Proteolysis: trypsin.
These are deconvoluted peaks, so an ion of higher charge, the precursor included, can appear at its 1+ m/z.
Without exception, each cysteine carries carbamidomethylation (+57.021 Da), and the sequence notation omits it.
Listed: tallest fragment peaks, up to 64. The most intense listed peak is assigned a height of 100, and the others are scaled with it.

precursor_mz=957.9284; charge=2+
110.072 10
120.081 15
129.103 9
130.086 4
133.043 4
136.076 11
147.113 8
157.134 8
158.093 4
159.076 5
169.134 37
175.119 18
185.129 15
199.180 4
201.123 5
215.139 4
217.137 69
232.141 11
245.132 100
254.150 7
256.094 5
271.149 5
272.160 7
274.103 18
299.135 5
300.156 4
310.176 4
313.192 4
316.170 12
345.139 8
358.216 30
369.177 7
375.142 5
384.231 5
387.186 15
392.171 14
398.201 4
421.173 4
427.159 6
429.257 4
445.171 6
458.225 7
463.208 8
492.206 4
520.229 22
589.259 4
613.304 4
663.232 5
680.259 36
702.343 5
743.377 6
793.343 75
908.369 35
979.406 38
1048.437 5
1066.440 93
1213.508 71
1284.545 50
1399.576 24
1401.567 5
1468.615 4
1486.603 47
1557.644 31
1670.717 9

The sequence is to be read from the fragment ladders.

The precursor's neutral mass is 1913.842 Da, given m/z 957.9284 and charge 2+.

y ladder from the C-terminus, baseline water + proton = 19.018:
y1 175.119: +156.101 = R
y2 232.141: +57.022 = G
y3 392.171: +160.030 = C(+57.02)
y4 463.208: +71.037 = A
y5 520.229: +57.021 = G
y6 680.259: +160.030 = C(+57.02)
y7 793.343: +113.084 = L/I
y8 908.369: +115.026 = D
y9 979.406: +71.037 = A
y10 1066.440: +87.034 = S
y11 1213.508: +147.068 = F
y12 1284.545: +71.037 = A
y13 1399.576: +115.031 = D
y14 1486.603: +87.027 = S
y15 1557.644: +71.041 = A
y16 1670.717: +113.073 = L/I
From the last y ion to the whole peptide (MH+): 244.13 = a gap consistent with F + P, or L/I + M

b-ion series, N-terminus onward, starting at 1.007 (a proton):
b2 245.132: +244.125 = a gap consistent with F + P, or L/I + M
b3 358.216: +113.084 = L/I
b4 429.257: +71.041 = A
b ion 702.343: +273.086 = residues not identified by this step

That gives [244.125]LASDAFSADLCGACGR; these steps do not settle the rest. Leu and Ile weigh the same, so both are written L.

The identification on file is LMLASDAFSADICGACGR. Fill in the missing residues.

244.125 = LM (calculated 244.125)
The peptide's calculated mass is 1913.843 Da.

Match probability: 99%
Fragment annotation: [(175.119, "y1"), (232.141, "y2"), (392.171, "y3"), (463.208, "y4"), (520.229, "y5"), (680.259, "y6"), (793.343, "y7"), (908.369, "y8"), (979.406, "y9"), (1066.440, "y10"), (1213.508, "y11"), (1284.545, "y12"), (1399.576, "y13"), (1486.603, "y14"), (1557.644, "y15"), (1670.717, "y16"), (245.132, "b2"), (358.216, "b3"), (429.257, "b4"), (702.343, "b7"), (158.093, "y1-NH3"), (375.142, "y3-NH3"), (663.232, "y6-NH3"), (1048.437, "y10-H2O"), (613.304, "b6-H2O"), (217.137, "a2"), (157.134, "internal LA-CO"), (159.076, "internal AS"), (185.129, "internal LA"), (254.150, "internal LAS-H2O"), (256.094, "internal ASD-H2O"), (272.160, "internal LAS"), (274.103, "internal ASD"), (300.156, "internal ADI"), (316.170, "internal MLA"), (345.139, "internal ASDA"), (387.186, "internal LASD"), (421.173, "internal SDAF"), (120.081, "imm F"), (133.043, "imm C(cam)")]